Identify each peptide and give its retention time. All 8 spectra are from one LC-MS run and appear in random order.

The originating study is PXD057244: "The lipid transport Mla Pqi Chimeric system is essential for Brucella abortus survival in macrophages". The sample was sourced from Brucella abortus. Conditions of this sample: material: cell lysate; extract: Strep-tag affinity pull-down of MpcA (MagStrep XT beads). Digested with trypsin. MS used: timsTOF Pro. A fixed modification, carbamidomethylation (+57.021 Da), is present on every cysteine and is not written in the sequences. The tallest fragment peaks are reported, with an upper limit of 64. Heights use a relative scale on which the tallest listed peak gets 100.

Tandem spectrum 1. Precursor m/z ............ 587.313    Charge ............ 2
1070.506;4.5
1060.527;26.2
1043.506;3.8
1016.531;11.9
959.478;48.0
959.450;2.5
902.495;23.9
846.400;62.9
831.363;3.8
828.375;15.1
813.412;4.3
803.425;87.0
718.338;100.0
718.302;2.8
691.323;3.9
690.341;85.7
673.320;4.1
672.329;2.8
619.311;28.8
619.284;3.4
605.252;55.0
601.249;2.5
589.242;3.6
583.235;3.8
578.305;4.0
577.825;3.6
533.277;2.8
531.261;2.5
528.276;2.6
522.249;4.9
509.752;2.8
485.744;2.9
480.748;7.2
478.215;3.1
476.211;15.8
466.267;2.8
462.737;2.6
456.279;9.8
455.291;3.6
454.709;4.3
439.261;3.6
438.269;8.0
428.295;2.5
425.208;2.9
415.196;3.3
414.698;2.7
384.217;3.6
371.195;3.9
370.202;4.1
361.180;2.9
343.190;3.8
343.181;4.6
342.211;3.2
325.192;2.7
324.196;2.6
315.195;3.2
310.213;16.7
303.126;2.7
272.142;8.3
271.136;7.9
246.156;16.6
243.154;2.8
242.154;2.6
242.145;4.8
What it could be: {"ITLQLEDDAR": 0.99}
Ions assigned:
1070.506;4.5 (n/a)
1060.527;26.2 (y9)
1043.506;3.8 (y9-NH3)
1016.531;11.9 (n/a)
959.478;48.0 (y8)
959.450;2.5 (n/a)
902.495;23.9 (n/a)
846.400;62.9 (y7)
831.363;3.8 (n/a)
828.375;15.1 (y7-H2O)
813.412;4.3 (n/a)
803.425;87.0 (n/a)
718.338;100.0 (y6)
718.302;2.8 (n/a)
691.323;3.9 (n/a)
690.341;85.7 (n/a)
673.320;4.1 (n/a)
672.329;2.8 (n/a)
619.311;28.8 (n/a)
619.284;3.4 (n/a)
605.252;55.0 (y5)
601.249;2.5 (n/a)
589.242;3.6 (n/a)
583.235;3.8 (n/a)
578.305;4.0 (precursor-H2O^2)
577.825;3.6 (n/a)
533.277;2.8 (n/a)
531.261;2.5 (n/a)
528.276;2.6 (n/a)
522.249;4.9 (y9-NH3^2)
509.752;2.8 (n/a)
485.744;2.9 (n/a)
480.748;7.2 (n/a)
478.215;3.1 (n/a)
476.211;15.8 (y4)
466.267;2.8 (n/a)
462.737;2.6 (n/a)
456.279;9.8 (b4)
455.291;3.6 (n/a)
454.709;4.3 (n/a)
439.261;3.6 (b4-NH3)
438.269;8.0 (b4-H2O)
428.295;2.5 (n/a)
425.208;2.9 (n/a)
415.196;3.3 (n/a)
414.698;2.7 (y7-H2O^2)
384.217;3.6 (n/a)
371.195;3.9 (int. QLE)
370.202;4.1 (n/a)
361.180;2.9 (y3)
343.190;3.8 (n/a)
343.181;4.6 (n/a)
342.211;3.2 (n/a)
325.192;2.7 (n/a)
324.196;2.6 (n/a)
315.195;3.2 (n/a)
310.213;16.7 (b3-H2O)
303.126;2.7 (y5^2)
272.142;8.3 (n/a)
271.136;7.9 (n/a)
246.156;16.6 (y2)
243.154;2.8 (n/a)
242.154;2.6 (n/a)
242.145;4.8 (n/a)
Probably mixed in: GVNVLASDELR, 2+, precursor 586.82. Ions: y6 690.341, y7 803.425, y8 902.495, y9 1016.531
RT: 30.8 min

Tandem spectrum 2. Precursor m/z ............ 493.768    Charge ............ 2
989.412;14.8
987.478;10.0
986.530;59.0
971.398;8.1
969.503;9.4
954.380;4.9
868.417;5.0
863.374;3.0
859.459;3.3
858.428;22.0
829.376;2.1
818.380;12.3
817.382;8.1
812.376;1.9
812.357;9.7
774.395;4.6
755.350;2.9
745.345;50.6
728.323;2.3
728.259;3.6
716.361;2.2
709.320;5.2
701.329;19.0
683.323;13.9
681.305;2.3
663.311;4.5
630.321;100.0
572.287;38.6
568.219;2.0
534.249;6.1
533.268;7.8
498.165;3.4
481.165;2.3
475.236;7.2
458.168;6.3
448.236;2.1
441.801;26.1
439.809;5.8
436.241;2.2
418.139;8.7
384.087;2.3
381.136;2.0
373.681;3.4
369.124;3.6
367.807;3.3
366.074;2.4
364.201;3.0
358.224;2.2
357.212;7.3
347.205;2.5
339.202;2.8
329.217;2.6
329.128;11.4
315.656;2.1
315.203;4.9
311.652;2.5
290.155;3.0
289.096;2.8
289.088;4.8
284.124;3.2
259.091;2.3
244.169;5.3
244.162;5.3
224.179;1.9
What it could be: {"KIDPGEATR": 0.99}
Ions assigned:
989.412;14.8 (n/a)
987.478;10.0 (n/a)
986.530;59.0 (precursor)
971.398;8.1 (n/a)
969.503;9.4 (n/a)
954.380;4.9 (n/a)
868.417;5.0 (n/a)
863.374;3.0 (n/a)
859.459;3.3 (n/a)
858.428;22.0 (y8)
829.376;2.1 (n/a)
818.380;12.3 (n/a)
817.382;8.1 (n/a)
812.376;1.9 (n/a)
812.357;9.7 (n/a)
774.395;4.6 (n/a)
755.350;2.9 (n/a)
745.345;50.6 (y7)
728.323;2.3 (y7-NH3)
728.259;3.6 (n/a)
716.361;2.2 (n/a)
709.320;5.2 (n/a)
701.329;19.0 (n/a)
683.323;13.9 (n/a)
681.305;2.3 (n/a)
663.311;4.5 (n/a)
630.321;100.0 (y6)
572.287;38.6 (n/a)
568.219;2.0 (n/a)
534.249;6.1 (n/a)
533.268;7.8 (y5)
498.165;3.4 (n/a)
481.165;2.3 (n/a)
475.236;7.2 (n/a)
458.168;6.3 (n/a)
448.236;2.1 (n/a)
441.801;26.1 (n/a)
439.809;5.8 (n/a)
436.241;2.2 (n/a)
418.139;8.7 (n/a)
384.087;2.3 (n/a)
381.136;2.0 (n/a)
373.681;3.4 (n/a)
369.124;3.6 (n/a)
367.807;3.3 (n/a)
366.074;2.4 (n/a)
364.201;3.0 (n/a)
358.224;2.2 (n/a)
357.212;7.3 (b3)
347.205;2.5 (y3)
339.202;2.8 (b3-H2O)
329.217;2.6 (a3)
329.128;11.4 (n/a)
315.656;2.1 (n/a)
315.203;4.9 (n/a)
311.652;2.5 (n/a)
290.155;3.0 (n/a)
289.096;2.8 (n/a)
289.088;4.8 (n/a)
284.124;3.2 (int. PGE)
259.091;2.3 (n/a)
244.169;5.3 (n/a)
244.162;5.3 (n/a)
224.179;1.9 (b2-H2O)
RT: 9.5 min

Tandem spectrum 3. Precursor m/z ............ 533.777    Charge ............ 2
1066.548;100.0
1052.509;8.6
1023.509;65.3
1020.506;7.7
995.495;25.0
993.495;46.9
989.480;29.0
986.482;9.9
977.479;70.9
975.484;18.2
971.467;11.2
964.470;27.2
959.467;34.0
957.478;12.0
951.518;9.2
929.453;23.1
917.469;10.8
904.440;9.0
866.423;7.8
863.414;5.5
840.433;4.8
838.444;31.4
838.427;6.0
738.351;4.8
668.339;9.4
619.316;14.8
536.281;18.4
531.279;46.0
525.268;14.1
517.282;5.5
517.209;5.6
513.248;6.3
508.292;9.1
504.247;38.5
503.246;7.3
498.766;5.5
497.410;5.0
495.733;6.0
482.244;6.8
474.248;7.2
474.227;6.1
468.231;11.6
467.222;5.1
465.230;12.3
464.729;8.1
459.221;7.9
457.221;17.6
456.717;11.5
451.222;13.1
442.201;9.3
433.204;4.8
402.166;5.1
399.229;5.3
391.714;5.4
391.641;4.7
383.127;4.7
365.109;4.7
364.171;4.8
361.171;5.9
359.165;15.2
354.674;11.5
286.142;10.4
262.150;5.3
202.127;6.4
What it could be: {"DIGLHPETGK": 0.90}
Ions assigned:
1066.548;100.0 (n/a)
1052.509;8.6 (n/a)
1023.509;65.3 (n/a)
1020.506;7.7 (n/a)
995.495;25.0 (n/a)
993.495;46.9 (n/a)
989.480;29.0 (n/a)
986.482;9.9 (n/a)
977.479;70.9 (n/a)
975.484;18.2 (n/a)
971.467;11.2 (n/a)
964.470;27.2 (n/a)
959.467;34.0 (n/a)
957.478;12.0 (n/a)
951.518;9.2 (y9)
929.453;23.1 (n/a)
917.469;10.8 (n/a)
904.440;9.0 (n/a)
866.423;7.8 (n/a)
863.414;5.5 (b8)
840.433;4.8 (n/a)
838.444;31.4 (y8)
838.427;6.0 (n/a)
738.351;4.8 (n/a)
668.339;9.4 (y6)
619.316;14.8 (n/a)
536.281;18.4 (b5)
531.279;46.0 (y5)
525.268;14.1 (precursor-NH3^2)
517.282;5.5 (n/a)
517.209;5.6 (n/a)
513.248;6.3 (n/a)
508.292;9.1 (a5)
504.247;38.5 (n/a)
503.246;7.3 (n/a)
498.766;5.5 (n/a)
497.410;5.0 (n/a)
495.733;6.0 (n/a)
482.244;6.8 (n/a)
474.248;7.2 (n/a)
474.227;6.1 (n/a)
468.231;11.6 (n/a)
467.222;5.1 (n/a)
465.230;12.3 (n/a)
464.729;8.1 (n/a)
459.221;7.9 (n/a)
457.221;17.6 (n/a)
456.717;11.5 (n/a)
451.222;13.1 (n/a)
442.201;9.3 (n/a)
433.204;4.8 (n/a)
402.166;5.1 (n/a)
399.229;5.3 (b4)
391.714;5.4 (n/a)
391.641;4.7 (n/a)
383.127;4.7 (n/a)
365.109;4.7 (n/a)
364.171;4.8 (n/a)
361.171;5.9 (n/a)
359.165;15.2 (n/a)
354.674;11.5 (n/a)
286.142;10.4 (b3)
262.150;5.3 (n/a)
202.127;6.4 (n/a)
RT: 17.6 min

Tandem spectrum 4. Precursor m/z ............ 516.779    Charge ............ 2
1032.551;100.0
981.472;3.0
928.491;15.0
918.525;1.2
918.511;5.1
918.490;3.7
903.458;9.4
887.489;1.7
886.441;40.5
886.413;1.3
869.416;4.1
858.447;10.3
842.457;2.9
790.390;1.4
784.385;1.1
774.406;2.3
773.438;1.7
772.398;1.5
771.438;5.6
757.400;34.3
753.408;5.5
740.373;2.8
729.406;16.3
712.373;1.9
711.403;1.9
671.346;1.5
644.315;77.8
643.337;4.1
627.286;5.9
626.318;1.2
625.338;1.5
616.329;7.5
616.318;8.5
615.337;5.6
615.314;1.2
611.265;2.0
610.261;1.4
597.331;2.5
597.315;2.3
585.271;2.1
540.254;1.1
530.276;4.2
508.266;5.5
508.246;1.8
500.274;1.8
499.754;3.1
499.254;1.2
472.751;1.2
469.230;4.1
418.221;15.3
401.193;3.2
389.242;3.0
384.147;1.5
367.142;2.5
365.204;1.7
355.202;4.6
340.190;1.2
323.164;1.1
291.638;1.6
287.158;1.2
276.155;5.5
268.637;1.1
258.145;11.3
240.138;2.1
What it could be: {"NFRPEIEK": 0.99}
Ions assigned:
1032.551;100.0 (precursor)
981.472;3.0 (n/a)
928.491;15.0 (n/a)
918.525;1.2 (n/a)
918.511;5.1 (y7)
918.490;3.7 (n/a)
903.458;9.4 (n/a)
887.489;1.7 (n/a)
886.441;40.5 (b7)
886.413;1.3 (n/a)
869.416;4.1 (b7-NH3)
858.447;10.3 (a7)
842.457;2.9 (n/a)
790.390;1.4 (n/a)
784.385;1.1 (n/a)
774.406;2.3 (n/a)
773.438;1.7 (n/a)
772.398;1.5 (n/a)
771.438;5.6 (y6)
757.400;34.3 (b6)
753.408;5.5 (n/a)
740.373;2.8 (b6-NH3)
729.406;16.3 (a6)
712.373;1.9 (n/a)
711.403;1.9 (n/a)
671.346;1.5 (n/a)
644.315;77.8 (b5)
643.337;4.1 (n/a)
627.286;5.9 (b5-NH3)
626.318;1.2 (n/a)
625.338;1.5 (n/a)
616.329;7.5 (n/a)
616.318;8.5 (a5)
615.337;5.6 (y5)
615.314;1.2 (n/a)
611.265;2.0 (n/a)
610.261;1.4 (n/a)
597.331;2.5 (y5-H2O)
597.315;2.3 (n/a)
585.271;2.1 (n/a)
540.254;1.1 (n/a)
530.276;4.2 (int. FRPE)
508.266;5.5 (precursor-NH3^2)
508.246;1.8 (n/a)
500.274;1.8 (y4-H2O)
499.754;3.1 (n/a)
499.254;1.2 (n/a)
472.751;1.2 (n/a)
469.230;4.1 (int. PEIE)
418.221;15.3 (b3)
401.193;3.2 (b3-NH3)
389.242;3.0 (y3)
384.147;1.5 (n/a)
367.142;2.5 (n/a)
365.204;1.7 (n/a)
355.202;4.6 (n/a)
340.190;1.2 (int. PEI)
323.164;1.1 (n/a)
291.638;1.6 (n/a)
287.158;1.2 (n/a)
276.155;5.5 (y2)
268.637;1.1 (n/a)
258.145;11.3 (b4^2)
240.138;2.1 (n/a)
RT: 16.6 min

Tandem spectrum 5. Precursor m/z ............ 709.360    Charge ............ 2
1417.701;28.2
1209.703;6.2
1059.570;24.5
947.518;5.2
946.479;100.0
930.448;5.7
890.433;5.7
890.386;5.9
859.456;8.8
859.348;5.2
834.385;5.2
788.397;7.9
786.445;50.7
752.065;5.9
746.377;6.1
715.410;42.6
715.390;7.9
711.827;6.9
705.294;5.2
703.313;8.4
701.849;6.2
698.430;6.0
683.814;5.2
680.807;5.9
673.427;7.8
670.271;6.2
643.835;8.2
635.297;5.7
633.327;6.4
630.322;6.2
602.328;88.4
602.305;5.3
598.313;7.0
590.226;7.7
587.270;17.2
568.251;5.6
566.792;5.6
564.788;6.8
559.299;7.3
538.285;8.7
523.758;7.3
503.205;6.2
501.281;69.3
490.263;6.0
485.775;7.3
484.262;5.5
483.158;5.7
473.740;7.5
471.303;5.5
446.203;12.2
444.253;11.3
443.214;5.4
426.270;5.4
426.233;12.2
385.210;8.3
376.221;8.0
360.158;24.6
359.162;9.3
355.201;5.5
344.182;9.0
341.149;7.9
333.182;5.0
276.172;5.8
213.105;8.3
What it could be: {"ASAEICALTPQTR": 0.99}
Ions assigned:
1417.701;28.2 (n/a)
1209.703;6.2 (n/a)
1059.570;24.5 (y9)
947.518;5.2 (n/a)
946.479;100.0 (y8)
930.448;5.7 (n/a)
890.433;5.7 (n/a)
890.386;5.9 (n/a)
859.456;8.8 (n/a)
859.348;5.2 (n/a)
834.385;5.2 (n/a)
788.397;7.9 (n/a)
786.445;50.7 (y7)
752.065;5.9 (n/a)
746.377;6.1 (n/a)
715.410;42.6 (y6)
715.390;7.9 (n/a)
711.827;6.9 (n/a)
705.294;5.2 (n/a)
703.313;8.4 (b7)
701.849;6.2 (n/a)
698.430;6.0 (n/a)
683.814;5.2 (n/a)
680.807;5.9 (n/a)
673.427;7.8 (n/a)
670.271;6.2 (n/a)
643.835;8.2 (n/a)
635.297;5.7 (n/a)
633.327;6.4 (n/a)
630.322;6.2 (y11^2)
602.328;88.4 (y5)
602.305;5.3 (n/a)
598.313;7.0 (n/a)
590.226;7.7 (n/a)
587.270;17.2 (n/a)
568.251;5.6 (n/a)
566.792;5.6 (n/a)
564.788;6.8 (n/a)
559.299;7.3 (n/a)
538.285;8.7 (n/a)
523.758;7.3 (n/a)
503.205;6.2 (n/a)
501.281;69.3 (y4)
490.263;6.0 (n/a)
485.775;7.3 (n/a)
484.262;5.5 (n/a)
483.158;5.7 (n/a)
473.740;7.5 (y8^2)
471.303;5.5 (n/a)
446.203;12.2 (n/a)
444.253;11.3 (n/a)
443.214;5.4 (n/a)
426.270;5.4 (n/a)
426.233;12.2 (n/a)
385.210;8.3 (y7-NH3^2)
376.221;8.0 (n/a)
360.158;24.6 (n/a)
359.162;9.3 (b4)
355.201;5.5 (n/a)
344.182;9.0 (n/a)
341.149;7.9 (b4-H2O)
333.182;5.0 (n/a)
276.172;5.8 (y2)
213.105;8.3 (n/a)
RT: 26.6 min

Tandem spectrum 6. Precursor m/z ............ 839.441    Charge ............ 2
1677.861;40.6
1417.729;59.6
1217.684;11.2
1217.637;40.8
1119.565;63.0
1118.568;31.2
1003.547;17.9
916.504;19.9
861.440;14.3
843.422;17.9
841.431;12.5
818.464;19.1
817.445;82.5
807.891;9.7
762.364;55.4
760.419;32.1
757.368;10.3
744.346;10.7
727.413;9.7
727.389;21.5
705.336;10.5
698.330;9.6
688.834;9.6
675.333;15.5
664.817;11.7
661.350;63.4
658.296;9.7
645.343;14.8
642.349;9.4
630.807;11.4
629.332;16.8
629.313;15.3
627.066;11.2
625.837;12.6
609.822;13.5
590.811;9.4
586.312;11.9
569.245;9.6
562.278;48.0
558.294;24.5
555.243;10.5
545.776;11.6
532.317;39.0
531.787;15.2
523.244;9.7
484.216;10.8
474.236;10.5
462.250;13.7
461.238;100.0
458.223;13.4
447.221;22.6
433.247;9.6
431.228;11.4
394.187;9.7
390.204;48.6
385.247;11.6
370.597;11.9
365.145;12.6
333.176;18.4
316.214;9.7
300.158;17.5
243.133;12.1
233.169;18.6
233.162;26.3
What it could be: {"FIEAVDSVGVVTQDAK": 0.99}
Ions assigned:
1677.861;40.6 (precursor)
1417.729;59.6 (y14)
1217.684;11.2 (n/a)
1217.637;40.8 (b12)
1119.565;63.0 (n/a)
1118.568;31.2 (y11)
1003.547;17.9 (y10)
916.504;19.9 (y9)
861.440;14.3 (b8)
843.422;17.9 (b8-H2O)
841.431;12.5 (n/a)
818.464;19.1 (n/a)
817.445;82.5 (y8)
807.891;9.7 (n/a)
762.364;55.4 (b7)
760.419;32.1 (y7)
757.368;10.3 (n/a)
744.346;10.7 (b7-H2O)
727.413;9.7 (n/a)
727.389;21.5 (n/a)
705.336;10.5 (n/a)
698.330;9.6 (n/a)
688.834;9.6 (n/a)
675.333;15.5 (b6)
664.817;11.7 (n/a)
661.350;63.4 (y6)
658.296;9.7 (n/a)
645.343;14.8 (n/a)
642.349;9.4 (n/a)
630.807;11.4 (n/a)
629.332;16.8 (n/a)
629.313;15.3 (n/a)
627.066;11.2 (n/a)
625.837;12.6 (n/a)
609.822;13.5 (n/a)
590.811;9.4 (n/a)
586.312;11.9 (n/a)
569.245;9.6 (n/a)
562.278;48.0 (y5)
558.294;24.5 (n/a)
555.243;10.5 (n/a)
545.776;11.6 (n/a)
532.317;39.0 (n/a)
531.787;15.2 (n/a)
523.244;9.7 (n/a)
484.216;10.8 (n/a)
474.236;10.5 (n/a)
462.250;13.7 (n/a)
461.238;100.0 (b4)
458.223;13.4 (n/a)
447.221;22.6 (n/a)
433.247;9.6 (a4)
431.228;11.4 (n/a)
394.187;9.7 (n/a)
390.204;48.6 (b3)
385.247;11.6 (n/a)
370.597;11.9 (n/a)
365.145;12.6 (n/a)
333.176;18.4 (y3)
316.214;9.7 (n/a)
300.158;17.5 (n/a)
243.133;12.1 (int. IE)
233.169;18.6 (n/a)
233.162;26.3 (a2)
RT: 36.9 min

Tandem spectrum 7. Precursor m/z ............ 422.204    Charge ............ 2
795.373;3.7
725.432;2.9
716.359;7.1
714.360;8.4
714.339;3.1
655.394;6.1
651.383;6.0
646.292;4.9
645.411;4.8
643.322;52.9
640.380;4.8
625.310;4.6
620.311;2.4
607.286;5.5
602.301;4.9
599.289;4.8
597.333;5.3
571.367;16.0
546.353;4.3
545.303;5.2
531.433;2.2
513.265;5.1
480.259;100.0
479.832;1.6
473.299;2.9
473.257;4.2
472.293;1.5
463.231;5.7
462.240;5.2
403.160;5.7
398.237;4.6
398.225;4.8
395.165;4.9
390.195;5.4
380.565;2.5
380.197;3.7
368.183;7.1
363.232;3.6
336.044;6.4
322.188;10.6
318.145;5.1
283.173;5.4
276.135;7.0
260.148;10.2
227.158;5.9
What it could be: {"EAYGTFR": 0.99}
Ions assigned:
795.373;3.7 (n/a)
725.432;2.9 (n/a)
716.359;7.1 (n/a)
714.360;8.4 (y6)
714.339;3.1 (n/a)
655.394;6.1 (n/a)
651.383;6.0 (n/a)
646.292;4.9 (n/a)
645.411;4.8 (n/a)
643.322;52.9 (y5)
640.380;4.8 (n/a)
625.310;4.6 (y5-H2O)
620.311;2.4 (n/a)
607.286;5.5 (n/a)
602.301;4.9 (n/a)
599.289;4.8 (n/a)
597.333;5.3 (n/a)
571.367;16.0 (n/a)
546.353;4.3 (n/a)
545.303;5.2 (n/a)
531.433;2.2 (n/a)
513.265;5.1 (n/a)
480.259;100.0 (y4)
479.832;1.6 (n/a)
473.299;2.9 (n/a)
473.257;4.2 (n/a)
472.293;1.5 (n/a)
463.231;5.7 (y4-NH3)
462.240;5.2 (y4-H2O)
403.160;5.7 (b4-H2O)
398.237;4.6 (n/a)
398.225;4.8 (n/a)
395.165;4.9 (n/a)
390.195;5.4 (n/a)
380.565;2.5 (n/a)
380.197;3.7 (n/a)
368.183;7.1 (n/a)
363.232;3.6 (n/a)
336.044;6.4 (n/a)
322.188;10.6 (y2)
318.145;5.1 (n/a)
283.173;5.4 (n/a)
276.135;7.0 (n/a)
260.148;10.2 (n/a)
227.158;5.9 (n/a)
RT: 16.7 min

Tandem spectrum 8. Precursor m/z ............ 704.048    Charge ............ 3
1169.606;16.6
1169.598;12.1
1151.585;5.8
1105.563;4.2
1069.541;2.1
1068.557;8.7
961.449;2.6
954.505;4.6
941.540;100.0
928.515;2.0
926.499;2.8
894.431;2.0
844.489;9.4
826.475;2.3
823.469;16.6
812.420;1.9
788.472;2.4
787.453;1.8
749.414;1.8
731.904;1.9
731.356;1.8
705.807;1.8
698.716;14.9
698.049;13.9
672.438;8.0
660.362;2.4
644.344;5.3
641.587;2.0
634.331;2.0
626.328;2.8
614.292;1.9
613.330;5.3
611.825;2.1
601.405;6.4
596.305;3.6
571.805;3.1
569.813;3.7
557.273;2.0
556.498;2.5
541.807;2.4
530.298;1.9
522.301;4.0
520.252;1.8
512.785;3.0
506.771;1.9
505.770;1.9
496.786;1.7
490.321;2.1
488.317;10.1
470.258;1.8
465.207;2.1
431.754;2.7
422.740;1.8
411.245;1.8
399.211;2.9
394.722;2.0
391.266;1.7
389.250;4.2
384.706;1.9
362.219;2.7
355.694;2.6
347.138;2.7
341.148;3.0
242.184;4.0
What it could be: {"LKGQGEPLMGGTPGDALVTIR": 0.99}
Ions assigned:
1169.606;16.6 (n/a)
1169.598;12.1 (b12)
1151.585;5.8 (b12-H2O)
1105.563;4.2 (n/a)
1069.541;2.1 (n/a)
1068.557;8.7 (b11)
961.449;2.6 (n/a)
954.505;4.6 (b9)
941.540;100.0 (y9)
928.515;2.0 (n/a)
926.499;2.8 (n/a)
894.431;2.0 (n/a)
844.489;9.4 (y8)
826.475;2.3 (y8-H2O)
823.469;16.6 (b8)
812.420;1.9 (n/a)
788.472;2.4 (n/a)
787.453;1.8 (y7)
749.414;1.8 (y15^2)
731.904;1.9 (n/a)
731.356;1.8 (n/a)
705.807;1.8 (n/a)
698.716;14.9 (n/a)
698.049;13.9 (precursor-H2O^3)
672.438;8.0 (y6)
660.362;2.4 (n/a)
644.344;5.3 (y13^2)
641.587;2.0 (n/a)
634.331;2.0 (n/a)
626.328;2.8 (n/a)
614.292;1.9 (n/a)
613.330;5.3 (b6)
611.825;2.1 (n/a)
601.405;6.4 (y5)
596.305;3.6 (b6-NH3)
571.805;3.1 (n/a)
569.813;3.7 (y12-H2O^2)
557.273;2.0 (int. PLMGGT)
556.498;2.5 (n/a)
541.807;2.4 (n/a)
530.298;1.9 (n/a)
522.301;4.0 (n/a)
520.252;1.8 (n/a)
512.785;3.0 (y10-H2O^2)
506.771;1.9 (n/a)
505.770;1.9 (n/a)
496.786;1.7 (n/a)
490.321;2.1 (n/a)
488.317;10.1 (y4)
470.258;1.8 (n/a)
465.207;2.1 (n/a)
431.754;2.7 (n/a)
422.740;1.8 (y8^2)
411.245;1.8 (n/a)
399.211;2.9 (n/a)
394.722;2.0 (n/a)
391.266;1.7 (n/a)
389.250;4.2 (y3)
384.706;1.9 (n/a)
362.219;2.7 (n/a)
355.694;2.6 (b7^2)
347.138;2.7 (int. MGGT)
341.148;3.0 (int. PGDA)
242.184;4.0 (b2)
RT: 37.9 min